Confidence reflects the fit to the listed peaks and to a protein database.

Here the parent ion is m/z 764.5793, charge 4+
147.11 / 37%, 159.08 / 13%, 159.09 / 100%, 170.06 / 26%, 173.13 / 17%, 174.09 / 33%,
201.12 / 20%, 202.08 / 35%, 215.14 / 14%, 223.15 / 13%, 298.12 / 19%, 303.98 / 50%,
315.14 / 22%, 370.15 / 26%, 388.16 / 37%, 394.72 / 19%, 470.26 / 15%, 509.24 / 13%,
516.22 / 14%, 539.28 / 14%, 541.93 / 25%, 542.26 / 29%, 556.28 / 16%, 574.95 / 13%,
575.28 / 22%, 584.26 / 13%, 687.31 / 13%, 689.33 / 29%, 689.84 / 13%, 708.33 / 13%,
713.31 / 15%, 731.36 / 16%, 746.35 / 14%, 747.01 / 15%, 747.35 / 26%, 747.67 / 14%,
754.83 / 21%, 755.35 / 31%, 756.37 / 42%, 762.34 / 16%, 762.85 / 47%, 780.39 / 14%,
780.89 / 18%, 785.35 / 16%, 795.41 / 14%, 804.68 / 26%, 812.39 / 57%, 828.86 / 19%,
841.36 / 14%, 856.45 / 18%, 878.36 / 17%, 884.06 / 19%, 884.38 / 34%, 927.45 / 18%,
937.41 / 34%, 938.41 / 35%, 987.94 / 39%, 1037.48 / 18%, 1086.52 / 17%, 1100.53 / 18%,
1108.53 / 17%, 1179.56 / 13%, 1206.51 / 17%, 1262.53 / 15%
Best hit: NSWQEGDTYTC[+47.9847]VVM[+15.9949]HEALHNHYTQK
Chance of being right: 0.85
Competing matches: n/a
Modifications: trioxidation on C11 and oxidation on M14; Monoisotopic mass: 3054.2872 Da; Observed mass: 3054.288 Da; Residues whose order the peaks leave open: N1-S2, E5-G6, H15-E16, A17-L18, H19-H21, Y22-Q24
Fragment annotation: 147.11 [y(1)]; 159.09 [imm. W]; 174.09 [a(2)]; 202.08 [b(2)]; 315.14 [int(WQ)]; 370.15 [b(3)-H2O]; 388.16 [b(3)]; 516.22 [b(4)]; 539.28 [y(4)]; 541.93 [y(13)³⁺]; 542.26 [y(13)³⁺ isotope]; 556.28 [y(9)²⁺]; 574.95 [y(14)³⁺]; 575.28 [y(14)³⁺ isotope]; 689.33 [y(11)²⁺]; 713.31 [y(17)³⁺]; 747.01 [y(18)³⁺]; 747.35 [y(18)³⁺ isotope]; 762.85 [y(12)²⁺]; 780.39 [y(13)-CH4SO²⁺]; 780.89 [y(13)-CH4SO²⁺ isotope]; 785.35 [y(19)³⁺]; 812.39 [y(13)²⁺]; 927.45 [y(7)]; 937.41 [y(15)²⁺]; 987.94 [y(16)²⁺]

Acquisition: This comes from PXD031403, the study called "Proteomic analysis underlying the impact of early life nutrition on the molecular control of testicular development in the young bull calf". Sample source (organism): Bos taurus. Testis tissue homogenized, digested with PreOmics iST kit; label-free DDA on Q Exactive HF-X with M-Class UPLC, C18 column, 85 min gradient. Recorded for this sample: material: testes parenchyma. Digest: trypsin. The fragmentation method was HCD.